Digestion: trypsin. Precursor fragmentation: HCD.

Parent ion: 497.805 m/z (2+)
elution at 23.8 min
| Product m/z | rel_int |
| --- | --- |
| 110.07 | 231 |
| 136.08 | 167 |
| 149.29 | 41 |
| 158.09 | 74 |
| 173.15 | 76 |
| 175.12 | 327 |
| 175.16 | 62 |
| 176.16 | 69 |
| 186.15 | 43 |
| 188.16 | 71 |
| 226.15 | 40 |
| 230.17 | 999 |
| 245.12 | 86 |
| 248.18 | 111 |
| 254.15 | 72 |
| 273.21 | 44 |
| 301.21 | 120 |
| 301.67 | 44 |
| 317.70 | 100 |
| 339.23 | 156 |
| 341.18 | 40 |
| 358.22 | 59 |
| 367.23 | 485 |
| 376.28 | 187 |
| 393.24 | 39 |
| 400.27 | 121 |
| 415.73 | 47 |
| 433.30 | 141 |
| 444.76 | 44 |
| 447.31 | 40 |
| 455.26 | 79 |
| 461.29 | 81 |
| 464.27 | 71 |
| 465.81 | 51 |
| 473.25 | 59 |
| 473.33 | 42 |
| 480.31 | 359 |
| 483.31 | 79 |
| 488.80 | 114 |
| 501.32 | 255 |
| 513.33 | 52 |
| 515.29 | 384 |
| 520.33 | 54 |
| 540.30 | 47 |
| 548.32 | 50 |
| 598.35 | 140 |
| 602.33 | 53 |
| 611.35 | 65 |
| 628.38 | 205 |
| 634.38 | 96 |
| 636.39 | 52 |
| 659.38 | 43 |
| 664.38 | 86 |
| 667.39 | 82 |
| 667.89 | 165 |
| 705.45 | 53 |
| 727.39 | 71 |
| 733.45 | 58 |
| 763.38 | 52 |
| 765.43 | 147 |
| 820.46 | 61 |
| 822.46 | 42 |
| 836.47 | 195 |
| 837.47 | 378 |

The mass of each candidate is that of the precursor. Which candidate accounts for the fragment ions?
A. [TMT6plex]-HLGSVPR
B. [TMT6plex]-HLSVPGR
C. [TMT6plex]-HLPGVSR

Select C ([TMT6plex]-HLPGVSR). Count the b and y ions that match: 5 for A, 5 for B and 8 for C.

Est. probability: 0.98
Assigned peaks:
- imm. H, 110.07
- y1-17, 158.09
- y1, 175.12
- intact tag, 230.17
- y2-17, 245.12
- PGV internal, 254.15
- b4^2, 317.70
- a1, 339.23
- PGVS internal, 341.18
- b1, 367.23
- b2, 480.31
- precursor-18^2, 488.80
- y5, 515.29
- y6-17, 611.35
- y6, 628.38
- b4, 634.38
- b5, 733.45